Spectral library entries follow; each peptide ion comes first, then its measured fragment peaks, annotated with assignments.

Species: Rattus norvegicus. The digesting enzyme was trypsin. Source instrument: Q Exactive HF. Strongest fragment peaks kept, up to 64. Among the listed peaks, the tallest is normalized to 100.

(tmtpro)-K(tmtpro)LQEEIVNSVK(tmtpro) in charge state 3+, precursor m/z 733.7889
    110.07 / 34%
    120.08 / 11%
    169.13 / 12%
    175.12 / 25%
    217.14 / 14%
    230.17 / 27%
    232.18 / 9%
    233.18 / 18%
    245.13 / 11%
    305.21 / 25% (intact tag)
    323.23 / 100%
    388.29 / 9%
    389.25 / 9%
    404.28 / 23%
    451.32 / 58% (y1)
    550.39 / 14% (y2)
    551.35 / 45%
    637.42 / 15% (y3)
    648.40 / 12%
    668.37 / 13%
    751.41 / 8%
    751.46 / 26% (y4)
    763.47 / 10%
    850.53 / 15% (y5)
    862.44 / 9%
    874.50 / 41%
    978.66 / 8% (b3)
    980.57 / 10%
    987.58 / 13%
    1008.51 / 11%
    1044.58 / 8%
    1078.61 / 8%
    1107.70 / 16% (b4)
    1127.64 / 21%
    1208.75 / 10% (a5)
    1236.74 / 71% (b5)
    1264.70 / 11%
    1308.67 / 10%
    1321.72 / 22%
    1321.83 / 10% (a6)
    1349.83 / 46% (b6)
    1448.90 / 23% (b7)
    1466.89 / 13%
    1519.78 / 12%
    1543.81 / 20%
    1554.77 / 12%
    1562.94 / 14% (b8)
    1716.86 / 27%
    1719.87 / 24%
    1797.96 / 8%
    1876.91 / 11%
    1876.99 / 52%
    2021.04 / 13%
    2021.20 / 14%
    2025.05 / 12%
    2038.07 / 86%
    2038.22 / 46%
    2042.08 / 71%
    2042.23 / 33%
    2067.06 / 11%
    2094.16 / 16%
    2181.34 / 12%
    2198.21 / 97%
    2198.35 / 62%
Est. probability: 99%

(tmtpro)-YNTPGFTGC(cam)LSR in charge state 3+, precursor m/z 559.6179
    110.07 / 29%
    120.08 / 21% (immonium F)
    136.08 / 5% (immonium Y)
    153.10 / 5%
    155.08 / 26% (int. PG)
    158.09 / 3% (y1-NH3)
    175.12 / 13% (y1)
    220.64 / 22%
    230.17 / 7%
    233.18 / 5%
    238.12 / 5%
    248.15 / 4%
    262.15 / 5% (y2)
    302.15 / 7% (int. PGF)
    305.21 / 12% (intact tag)
    323.23 / 14%
    362.24 / 4%
    375.23 / 4% (y3)
    388.29 / 6%
    440.28 / 59% (a1)
    451.32 / 11%
    485.31 / 6%
    535.27 / 6% (y4)
    537.30 / 15%
    554.33 / 10% (a2)
    562.35 / 9%
    565.29 / 9% (b2-NH3)
    582.32 / 100% (b2)
    590.35 / 7%
    592.29 / 41% (y5)
    620.33 / 4%
    622.35 / 6%
    633.39 / 6%
    637.36 / 4%
    639.34 / 7%
    639.38 / 6%
    655.37 / 20% (a3)
    665.36 / 7% (b3-H2O)
    683.37 / 24% (b3)
    689.42 / 7%
    693.33 / 62% (y6)
    840.40 / 42% (y7)
    879.41 / 9% (y8-H2O)
    897.42 / 100% (y8)
    907.41 / 3%
    976.47 / 6% (y9-H2O)
    977.45 / 6% (y9-NH3)
    981.55 / 4%
    989.63 / 7%
    994.48 / 97% (y9)
    1088.70 / 8%
    1095.53 / 4% (y10)
    1356.75 / 6%
    1362.78 / 3%
    1411.86 / 4%
    1515.89 / 16%
    1519.90 / 12%
    1677.03 / 6%
    1903.94 / 4%
    1914.94 / 13%
    1921.96 / 9%
    1942.93 / 4%
    2075.08 / 7%
    2079.09 / 4%
Est. probability: 99%

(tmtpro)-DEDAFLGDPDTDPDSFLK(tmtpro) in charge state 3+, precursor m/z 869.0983
    110.07 / 3%
    120.08 / 34% (immonium F)
    136.08 / 4%
    185.09 / 12% (int. DP-CO)
    213.09 / 41% (int. DP)
    217.08 / 3% (int. DT)
    230.17 / 6%
    233.18 / 5%
    282.11 / 9% (int. PDS-H2O)
    286.14 / 8% (int. LGD)
    296.12 / 7% (int. PDT-H2O)
    300.12 / 13% (int. PDS)
    305.21 / 7% (intact tag)
    314.13 / 10% (int. PDT)
    323.23 / 5%
    328.11 / 5% (int. DPD)
    348.26 / 3%
    385.14 / 3% (int. GDPD)
    388.29 / 4%
    401.18 / 5%
    411.15 / 14%
    419.19 / 5%
    420.24 / 11% (b1)
    429.16 / 43% (int. DPDT)
    447.19 / 5% (int. PDSF)
    450.32 / 5%
    451.32 / 76% (y1)
    526.18 / 3%
    532.28 / 5%
    544.19 / 3%
    549.28 / 6% (b2)
    563.40 / 4%
    564.40 / 61% (y2)
    641.24 / 5% (int. PDTDPD)
    663.31 / 3%
    664.31 / 39% (b3)
    707.35 / 4% (a4)
    711.47 / 29% (y3)
    728.27 / 2%
    734.35 / 4%
    735.35 / 65% (b4)
    798.50 / 33% (y4)
    850.45 / 2%
    854.42 / 19% (a5)
    864.40 / 3% (b5-H2O)
    881.41 / 5%
    882.42 / 91% (b5)
    913.53 / 16% (y5)
    967.51 / 6% (a6)
    992.57 / 10% (y6-H2O)
    995.50 / 36% (b6)
    1010.58 / 98% (y6)
    1052.52 / 16% (b7)
    1125.61 / 11% (y7)
    1149.54 / 4% (b8-H2O)
    1167.55 / 100% (b8)
    1226.66 / 4% (y8)
    1265.66 / 5%
    1341.69 / 3% (y9)
    1379.63 / 5% (b10)
    1420.73 / 7% (y10-H2O)
    1438.74 / 17% (y10)
    1595.70 / 12% (b12)
    2056.05 / 3%
Est. probability: 99%

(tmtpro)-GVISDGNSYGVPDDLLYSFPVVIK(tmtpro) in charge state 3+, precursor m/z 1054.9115
    120.08 / 6% (immonium F)
    136.08 / 13% (immonium Y)
    138.06 / 8%
    159.09 / 5%
    168.07 / 3%
    169.13 / 8% (int. VP-CO)
    197.13 / 11% (int. VP)
    204.09 / 8%
    213.09 / 3% (int. PD)
    230.17 / 4%
    233.18 / 3%
    276.17 / 8%
    296.20 / 8% (int. PVV)
    305.21 / 4% (intact tag)
    323.23 / 9%
    328.11 / 29% (int. PDD)
    348.26 / 5%
    413.20 / 11%
    441.20 / 22% (int. PDDL)
    451.32 / 41% (y1)
    452.28 / 3%
    461.30 / 10% (b2)
    493.19 / 3%
    526.29 / 9%
    544.21 / 3%
    550.39 / 3%
    554.28 / 12% (int. PDDLL)
    564.40 / 35% (y2)
    565.37 / 3%
    574.39 / 19% (b3)
    657.29 / 4%
    661.42 / 6% (b4)
    663.47 / 29% (y3)
    680.39 / 3%
    689.35 / 3%
    717.35 / 4% (int. PDDLLY)
    762.54 / 5% (y4)
    776.45 / 15% (b5)
    795.42 / 3%
    833.47 / 5% (b6)
    859.59 / 100% (y5)
    909.46 / 3%
    947.51 / 13% (b7)
    1006.66 / 16% (y6)
    1016.53 / 18% (b8-H2O)
    1033.55 / 3%
    1034.54 / 26% (b8)
    1037.52 / 9%
    1093.70 / 15% (y7)
    1151.60 / 4%
    1169.62 / 4% (a9)
    1179.60 / 11% (b9-H2O)
    1197.61 / 15% (b9)
    1236.62 / 7% (b10-H2O)
    1254.63 / 48% (b10)
    1256.76 / 10% (y8)
    1307.68 / 4%
    1325.70 / 17% (a11)
    1335.69 / 4% (b11-H2O)
    1336.68 / 6% (b11-NH3)
    1353.70 / 87% (b11)
    1680.80 / 3% (b14)
    1793.89 / 4% (b15)
    2435.21 / 3%
Est. probability: 99%

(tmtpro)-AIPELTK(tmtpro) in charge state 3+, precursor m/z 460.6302
    110.07 / 40%
    120.08 / 6%
    175.12 / 1%
    187.14 / 2% (int. LT-CO)
    199.11 / 8% (int. PE-CO)
    207.64 / 2%
    215.14 / 2% (int. LT)
    227.10 / 13% (int. PE)
    230.17 / 5%
    232.18 / 2%
    233.18 / 3%
    305.21 / 9% (intact tag)
    323.23 / 4%
    340.19 / 2% (int. IPE)
    348.26 / 6% (a1)
    375.25 / 2%
    376.25 / 47% (b1)
    388.29 / 3%
    404.28 / 1%
    442.27 / 2%
    450.32 / 2%
    451.32 / 42% (y1)
    488.33 / 4%
    489.34 / 100% (b2)
    534.36 / 4% (y2-H2O)
    551.37 / 2%
    552.37 / 57% (y2)
    562.35 / 6%
    565.30 / 2%
    586.39 / 4% (b3)
    647.44 / 7% (y3-H2O)
    665.45 / 13% (y3)
    687.44 / 11% (a4)
    714.43 / 2%
    715.43 / 60% (b4)
    758.47 / 2%
    776.48 / 6% (y4-H2O)
    794.49 / 5% (y4)
    800.52 / 1% (a5)
    828.52 / 3% (b5)
    837.52 / 1%
    864.46 / 2%
    873.54 / 4% (y5-H2O)
    910.55 / 6%
    996.60 / 2%
    1024.59 / 11%
    1064.52 / 2%
    1085.54 / 1%
    1092.62 / 2%
    1127.64 / 5%
    1155.63 / 3%
    1214.67 / 2%
    1224.65 / 1%
    1242.67 / 1%
Est. probability: 85%
Not ruled out: (tmtpro)-ALPELTK(tmtpro) [10%]